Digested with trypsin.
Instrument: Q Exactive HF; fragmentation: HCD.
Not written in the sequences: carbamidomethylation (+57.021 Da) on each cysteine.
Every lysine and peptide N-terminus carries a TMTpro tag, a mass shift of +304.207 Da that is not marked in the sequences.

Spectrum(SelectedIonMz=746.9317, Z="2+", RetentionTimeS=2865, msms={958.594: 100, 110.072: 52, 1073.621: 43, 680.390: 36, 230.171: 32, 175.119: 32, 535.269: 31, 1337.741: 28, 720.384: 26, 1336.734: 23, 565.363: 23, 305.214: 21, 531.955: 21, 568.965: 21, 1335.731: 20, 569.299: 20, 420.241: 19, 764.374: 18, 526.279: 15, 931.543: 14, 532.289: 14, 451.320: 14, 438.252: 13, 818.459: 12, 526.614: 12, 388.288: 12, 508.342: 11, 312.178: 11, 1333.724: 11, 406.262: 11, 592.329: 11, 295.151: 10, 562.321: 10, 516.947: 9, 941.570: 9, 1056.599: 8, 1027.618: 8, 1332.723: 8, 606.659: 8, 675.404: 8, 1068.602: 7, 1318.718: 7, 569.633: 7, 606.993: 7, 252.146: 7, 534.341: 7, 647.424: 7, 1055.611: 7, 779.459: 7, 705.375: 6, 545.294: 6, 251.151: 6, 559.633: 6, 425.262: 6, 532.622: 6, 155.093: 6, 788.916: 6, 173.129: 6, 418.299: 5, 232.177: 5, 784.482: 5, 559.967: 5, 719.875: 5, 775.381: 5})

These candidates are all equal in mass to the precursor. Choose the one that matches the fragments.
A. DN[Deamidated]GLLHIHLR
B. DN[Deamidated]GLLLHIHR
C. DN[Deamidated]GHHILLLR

Option B, DN[Deamidated]GLLLHIHR.

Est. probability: 0.99
Annotation: H immonium 110.072 | y1 175.119 | internal-LH 251.151 | y2-NH3 295.151 | whole tag 305.214 | y2 312.178 | b1 420.241 | y3 425.262 | b2 535.269 | y4-NH3 545.294 | y4 562.321 | y5 675.404 | b4 705.375 | b5 818.459 | b6 931.543 | y8-NH3 941.570 | y8 958.594 | y9-NH3 1056.599 | b7 1068.602 | y9 1073.621